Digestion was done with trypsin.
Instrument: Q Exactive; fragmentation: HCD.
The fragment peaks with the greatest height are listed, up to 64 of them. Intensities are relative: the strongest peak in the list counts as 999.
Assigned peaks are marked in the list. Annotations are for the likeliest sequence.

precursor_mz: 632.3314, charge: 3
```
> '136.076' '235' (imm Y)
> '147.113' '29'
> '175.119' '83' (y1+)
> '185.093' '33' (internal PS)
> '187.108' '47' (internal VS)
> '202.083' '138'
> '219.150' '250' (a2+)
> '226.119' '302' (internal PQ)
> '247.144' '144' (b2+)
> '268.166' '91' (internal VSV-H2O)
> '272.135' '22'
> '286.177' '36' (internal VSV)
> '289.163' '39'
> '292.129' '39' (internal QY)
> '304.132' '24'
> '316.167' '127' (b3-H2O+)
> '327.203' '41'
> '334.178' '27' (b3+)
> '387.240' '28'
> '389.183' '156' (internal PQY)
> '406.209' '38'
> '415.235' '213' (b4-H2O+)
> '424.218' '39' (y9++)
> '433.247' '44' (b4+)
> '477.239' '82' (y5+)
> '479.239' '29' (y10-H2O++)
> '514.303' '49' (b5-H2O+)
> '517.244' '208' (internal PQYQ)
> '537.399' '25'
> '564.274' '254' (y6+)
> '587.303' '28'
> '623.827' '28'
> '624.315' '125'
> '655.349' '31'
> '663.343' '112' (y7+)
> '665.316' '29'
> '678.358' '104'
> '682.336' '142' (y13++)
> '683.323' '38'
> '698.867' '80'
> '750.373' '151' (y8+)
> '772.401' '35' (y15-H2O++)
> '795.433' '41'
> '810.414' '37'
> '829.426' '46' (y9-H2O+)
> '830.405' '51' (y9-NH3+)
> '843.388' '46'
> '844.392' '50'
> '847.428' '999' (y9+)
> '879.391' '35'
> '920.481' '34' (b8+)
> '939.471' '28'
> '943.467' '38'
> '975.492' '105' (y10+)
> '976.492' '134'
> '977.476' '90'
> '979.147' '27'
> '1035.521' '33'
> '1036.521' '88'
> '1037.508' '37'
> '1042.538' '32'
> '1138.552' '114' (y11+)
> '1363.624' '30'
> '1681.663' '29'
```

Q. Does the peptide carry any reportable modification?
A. No, there is none to report.

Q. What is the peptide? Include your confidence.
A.
1. FVSVVPQYQPSVSSAGSR - almost certain

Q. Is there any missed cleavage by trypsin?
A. Missed cleavages: none.

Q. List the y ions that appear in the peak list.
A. y1, y5, y6, y7, y8, y9, y10, y11 and y13.

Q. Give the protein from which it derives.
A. Raftlin (Rftn1, Q6A0D4), residues 158 to 175.